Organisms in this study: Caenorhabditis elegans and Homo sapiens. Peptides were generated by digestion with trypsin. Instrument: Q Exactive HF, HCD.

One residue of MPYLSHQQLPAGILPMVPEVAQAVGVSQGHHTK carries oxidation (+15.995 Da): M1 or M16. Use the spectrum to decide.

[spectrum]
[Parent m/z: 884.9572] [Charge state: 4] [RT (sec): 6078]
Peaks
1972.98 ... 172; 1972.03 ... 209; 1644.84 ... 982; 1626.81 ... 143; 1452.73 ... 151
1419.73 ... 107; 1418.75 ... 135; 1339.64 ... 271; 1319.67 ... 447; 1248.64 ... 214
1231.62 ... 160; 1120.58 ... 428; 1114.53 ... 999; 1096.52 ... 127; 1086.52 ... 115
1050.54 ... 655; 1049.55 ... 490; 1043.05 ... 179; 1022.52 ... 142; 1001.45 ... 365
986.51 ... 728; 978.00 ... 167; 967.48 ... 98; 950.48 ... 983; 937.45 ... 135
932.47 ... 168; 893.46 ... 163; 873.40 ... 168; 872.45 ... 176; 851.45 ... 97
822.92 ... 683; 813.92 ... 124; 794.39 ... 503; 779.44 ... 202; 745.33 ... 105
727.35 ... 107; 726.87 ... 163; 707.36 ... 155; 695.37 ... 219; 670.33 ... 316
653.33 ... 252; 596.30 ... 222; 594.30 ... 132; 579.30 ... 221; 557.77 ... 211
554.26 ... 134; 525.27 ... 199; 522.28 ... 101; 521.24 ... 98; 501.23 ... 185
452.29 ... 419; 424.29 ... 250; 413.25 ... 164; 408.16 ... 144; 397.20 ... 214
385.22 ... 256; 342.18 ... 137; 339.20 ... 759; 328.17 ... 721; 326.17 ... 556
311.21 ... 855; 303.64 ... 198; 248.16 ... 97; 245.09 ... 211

The location is M1: M[+15.9949]PYLSHQQLPAGILPMVPEVAQAVGVSQGHHTK. Judged by b12^2 at 670.33, b8 at 1001.45 and b9 at 1114.53, the fit is to M1 and not to M16.

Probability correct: 99%
Explained peaks: {"245.09": "b2", "248.16": "y2", "326.17": "internal VPE", "328.17": "internal PMV", "339.20": "internal QLP", "342.18": "internal LPM", "385.22": "y3", "397.20": "internal PEVA", "408.16": "b3", "452.29": "internal PAGIL", "501.23": "b8^2", "521.24": "b4", "522.28": "y4", "525.27": "internal PEVAQ", "554.26": "internal PMVPE", "557.77": "b9^2", "579.30": "y5", "596.30": "internal PEVAQA", "653.33": "internal PMVPEV", "670.33": "b12^2", "707.36": "y6", "726.87": "b13^2", "745.33": "b6", "794.39": "y7", "813.92": "y16-H2O^2", "822.92": "y16^2", "872.45": "y17^2", "873.40": "b7", "893.46": "y8", "932.47": "y9-H2O", "937.45": "b8-CH4SO", "950.48": "y9", "978.00": "y19-NH3^2", "986.51": "y19^2", "1001.45": "b8", "1043.05": "y20^2", "1049.55": "y10", "1050.54": "b9-CH4SO", "1096.52": "b9-H2O", "1114.53": "b9", "1120.58": "y11", "1231.62": "y12-NH3", "1248.64": "y12", "1319.67": "y13", "1339.64": "b12", "1418.75": "y14", "1452.73": "b13", "1644.84": "y16", "1972.98": "b18-NH3"}